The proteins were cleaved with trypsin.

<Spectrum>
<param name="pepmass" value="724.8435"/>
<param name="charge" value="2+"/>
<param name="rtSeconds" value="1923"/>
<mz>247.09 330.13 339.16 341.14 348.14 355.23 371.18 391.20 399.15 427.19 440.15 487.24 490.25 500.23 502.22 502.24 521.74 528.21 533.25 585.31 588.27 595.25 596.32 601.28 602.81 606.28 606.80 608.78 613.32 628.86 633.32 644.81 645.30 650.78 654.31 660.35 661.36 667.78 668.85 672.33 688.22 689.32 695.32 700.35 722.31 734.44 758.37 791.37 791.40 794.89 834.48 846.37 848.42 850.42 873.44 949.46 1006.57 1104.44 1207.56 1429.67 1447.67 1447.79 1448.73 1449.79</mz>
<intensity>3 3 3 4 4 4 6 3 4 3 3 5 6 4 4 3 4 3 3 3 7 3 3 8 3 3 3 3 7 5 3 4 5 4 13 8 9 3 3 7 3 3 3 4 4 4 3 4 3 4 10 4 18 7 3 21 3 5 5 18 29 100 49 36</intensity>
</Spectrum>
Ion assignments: y4 (490.25), y6 +GI (660.35), y7 +M (791.40), y8 +G (848.42), y9 +T (949.46), y11 +EE (1207.56), y13++ +AV (689.32), b5 (500.23), b6 +T (601.28), b9 +GMG (846.37), y5-H2O (585.31), y12-H2O++ (644.81), y12-NH3++ (645.30)
Possible identities: {"AAVEETGMGIVEDK": "very high, 99%"}
Formula: C60H101N15O24S
Calculated monoisotopic mass: 1447.6865 Da
Explained intensity: 18%
Cleavages seen: 8 of 13
Precursor neutral mass: 1447.672 Da
Residues the ladder does not order: A2-V3, V11-K14